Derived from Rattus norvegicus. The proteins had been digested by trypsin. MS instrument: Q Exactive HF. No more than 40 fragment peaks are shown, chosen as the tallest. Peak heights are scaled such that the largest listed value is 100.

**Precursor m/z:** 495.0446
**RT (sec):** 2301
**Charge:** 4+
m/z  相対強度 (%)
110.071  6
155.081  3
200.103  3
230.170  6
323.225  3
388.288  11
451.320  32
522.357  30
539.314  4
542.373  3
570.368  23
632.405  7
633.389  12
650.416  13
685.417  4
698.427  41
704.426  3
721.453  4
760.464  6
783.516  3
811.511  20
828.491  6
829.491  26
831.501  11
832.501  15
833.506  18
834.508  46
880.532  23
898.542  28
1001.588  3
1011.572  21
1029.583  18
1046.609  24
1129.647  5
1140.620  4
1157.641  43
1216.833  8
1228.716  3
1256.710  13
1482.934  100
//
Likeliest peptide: K[TMTpro]HQISMQVAQAK[TMTpro] (98%)
Mods: a TMTpro tag on K1 and a TMTpro tag on K12; Matched intensity: 55%; Backbone bonds with an ion: 10 of 11; From protein: 1-acyl-sn-glycerol-3-phosphate acyltransferase delta (Agpat4, Q924S1); Position in protein: 184-195; Organism: Rattus norvegicus
Peak identities:
immonium H 110.071
internal AQ 200.103
y1 451.320
y2 522.357
a2 542.373
b2 570.368
y3-18 632.405
y3-17 633.389
y3 650.416
b3 698.427
y4-17 704.426
y4 721.453
a4 783.516
b4 811.511
b5-18 880.532
b5 898.542
a6 1001.588
b6-18 1011.572
b6 1029.583
a7 1129.647
b7-17 1140.620
b7 1157.641
a8 1228.716
b8 1256.710